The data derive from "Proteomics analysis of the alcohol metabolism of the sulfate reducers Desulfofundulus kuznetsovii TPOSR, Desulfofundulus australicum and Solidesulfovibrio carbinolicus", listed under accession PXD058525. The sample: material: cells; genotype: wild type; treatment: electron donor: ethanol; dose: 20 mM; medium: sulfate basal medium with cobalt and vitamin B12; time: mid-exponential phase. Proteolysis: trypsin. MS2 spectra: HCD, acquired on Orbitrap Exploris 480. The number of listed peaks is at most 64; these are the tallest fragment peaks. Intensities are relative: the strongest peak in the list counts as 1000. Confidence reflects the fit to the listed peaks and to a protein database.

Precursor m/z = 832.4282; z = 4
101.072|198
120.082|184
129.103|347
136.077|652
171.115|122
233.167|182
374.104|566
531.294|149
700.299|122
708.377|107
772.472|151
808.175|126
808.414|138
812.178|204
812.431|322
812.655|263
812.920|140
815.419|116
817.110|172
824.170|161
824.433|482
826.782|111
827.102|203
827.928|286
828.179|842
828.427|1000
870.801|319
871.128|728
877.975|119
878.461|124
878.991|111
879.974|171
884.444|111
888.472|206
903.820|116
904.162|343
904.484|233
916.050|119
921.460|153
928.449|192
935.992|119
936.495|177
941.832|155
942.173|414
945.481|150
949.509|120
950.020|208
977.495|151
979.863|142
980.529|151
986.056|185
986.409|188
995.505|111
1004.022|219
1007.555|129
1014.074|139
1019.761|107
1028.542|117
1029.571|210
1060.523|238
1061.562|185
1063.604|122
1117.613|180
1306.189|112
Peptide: QDM[Oxidation]LNVYDVLLHDHVVMMKDAALKVQER
Est. probability: 0.90
Alternative assignments: none in contention
Elemental formula: C144H236N40O44S3 | Theoretical neutral mass: 3325.6621 Da | Precursor mass error: +6.5 ppm | Bonds covered: 9 of 27 | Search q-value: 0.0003 | Precursor neutral mass: 3325.684 Da
Fragment ions:
101.072|198 a1
120.082|184 none
129.103|347 none
136.077|652 immonium Y
171.115|122 none
233.167|182 none
374.104|566 b3-NH3
531.294|149 y4
700.299|122 b6-NH3
708.377|107 none
772.472|151 y6
808.175|126 none
808.414|138 none
812.178|204 none
812.431|322 none
812.655|263 none
812.920|140 none
815.419|116 none
817.110|172 none
824.170|161 none
824.433|482 none
826.782|111 none
827.102|203 none
827.928|286 prec-H2O^4
828.179|842 prec-NH3^4
828.427|1000 prec-NH3^4 isotope
870.801|319 y22^3
871.128|728 y22^3 isotope
877.975|119 y15^2
878.461|124 none
878.991|111 none
879.974|171 none
884.444|111 none
888.472|206 none
903.820|116 y23^3
904.162|343 y23^3 isotope
904.484|233 none
916.050|119 none
921.460|153 none
928.449|192 none
935.992|119 none
936.495|177 none
941.832|155 y24^3
942.173|414 y24^3 isotope
945.481|150 b16-H2O^2
949.509|120 none
950.020|208 none
977.495|151 none
979.863|142 none
980.529|151 none
986.056|185 none
986.409|188 none
995.505|111 y17-NH3^2
1004.022|219 y17^2
1007.555|129 none
1014.074|139 none
1019.761|107 none
1028.542|117 y26^3
1029.571|210 y9
1060.523|238 none
1061.562|185 none
1063.604|122 none
1117.613|180 none
1306.189|112 none